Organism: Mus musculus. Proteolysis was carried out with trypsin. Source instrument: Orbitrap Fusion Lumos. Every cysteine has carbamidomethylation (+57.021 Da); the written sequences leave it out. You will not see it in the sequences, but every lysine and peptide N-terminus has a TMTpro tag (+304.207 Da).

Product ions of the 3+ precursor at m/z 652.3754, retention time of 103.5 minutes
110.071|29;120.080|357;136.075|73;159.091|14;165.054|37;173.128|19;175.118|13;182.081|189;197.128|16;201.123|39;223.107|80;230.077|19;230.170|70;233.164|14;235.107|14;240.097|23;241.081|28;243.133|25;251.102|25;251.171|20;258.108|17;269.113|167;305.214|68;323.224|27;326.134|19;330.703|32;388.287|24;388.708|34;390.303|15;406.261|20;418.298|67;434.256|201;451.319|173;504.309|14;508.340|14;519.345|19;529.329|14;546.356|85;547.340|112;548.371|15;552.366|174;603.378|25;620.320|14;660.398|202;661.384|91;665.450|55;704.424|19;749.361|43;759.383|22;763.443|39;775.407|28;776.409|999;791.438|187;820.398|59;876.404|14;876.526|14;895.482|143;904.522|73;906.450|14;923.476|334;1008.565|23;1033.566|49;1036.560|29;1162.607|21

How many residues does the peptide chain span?
Residues: 11.

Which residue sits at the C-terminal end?
K, that is, lysine.

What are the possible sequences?
LQNMLEEQLTK
Certainty: confident, 99%

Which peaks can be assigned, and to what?
305.214 whole tag, 390.303 a1, 418.298 b1, 451.319 y1, 529.329 b2-17, 546.356 b2, 552.366 y2, 660.398 b3, 665.450 y3, 763.443 a4, 791.438 b4, 876.526 a5, 904.522 b5, 1033.566 b6, 1162.607 b7

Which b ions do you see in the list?
b1, b2, b3, b4, b5, b6 and b7.